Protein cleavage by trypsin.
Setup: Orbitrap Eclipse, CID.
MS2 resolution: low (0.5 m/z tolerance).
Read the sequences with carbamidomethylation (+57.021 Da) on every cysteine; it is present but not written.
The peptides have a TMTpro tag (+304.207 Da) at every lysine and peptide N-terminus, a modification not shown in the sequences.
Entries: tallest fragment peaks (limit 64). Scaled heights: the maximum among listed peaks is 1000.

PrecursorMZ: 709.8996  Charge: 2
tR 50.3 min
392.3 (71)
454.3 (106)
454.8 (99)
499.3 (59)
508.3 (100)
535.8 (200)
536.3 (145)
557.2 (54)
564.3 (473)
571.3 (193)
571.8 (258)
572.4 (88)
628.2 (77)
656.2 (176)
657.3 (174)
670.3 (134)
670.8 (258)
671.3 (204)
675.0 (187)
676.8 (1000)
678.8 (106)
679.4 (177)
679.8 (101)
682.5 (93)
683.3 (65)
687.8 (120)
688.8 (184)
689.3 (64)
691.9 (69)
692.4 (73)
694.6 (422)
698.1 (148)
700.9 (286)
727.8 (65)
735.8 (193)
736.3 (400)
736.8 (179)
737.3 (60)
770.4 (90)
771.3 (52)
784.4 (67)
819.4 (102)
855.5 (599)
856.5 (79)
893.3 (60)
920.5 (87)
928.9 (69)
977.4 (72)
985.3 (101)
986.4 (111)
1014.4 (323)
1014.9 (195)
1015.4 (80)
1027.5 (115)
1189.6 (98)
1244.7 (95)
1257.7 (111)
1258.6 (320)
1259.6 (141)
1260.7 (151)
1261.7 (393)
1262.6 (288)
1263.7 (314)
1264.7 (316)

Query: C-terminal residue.
R, that is, arginine.

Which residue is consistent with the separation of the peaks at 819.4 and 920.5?
The interval measures 101.1 and matches threonine (T), residue mass 101.0.

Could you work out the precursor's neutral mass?
Mass (neutral) 1417.785 Da, computed as (m/z − 1.00728) × 2.

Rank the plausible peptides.
1. SGDAALTGPVAR: 99%

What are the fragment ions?
855.5 [y9] | 564.3 [b3] | 700.9 [precursor-H2O 2+] | 536.3 [a3] | 1027.5 [y11] | 819.4 [b6] | 1244.7 [b11] | 920.5 [b7] | 856.5 [y9 isotope] | 977.4 [b8] | 392.3 [b1] | 784.4 [y8] | 689.3 [b5-NH3] | 499.3 [y5]

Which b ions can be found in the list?
b1, b3, b6, b7, b8 and b11.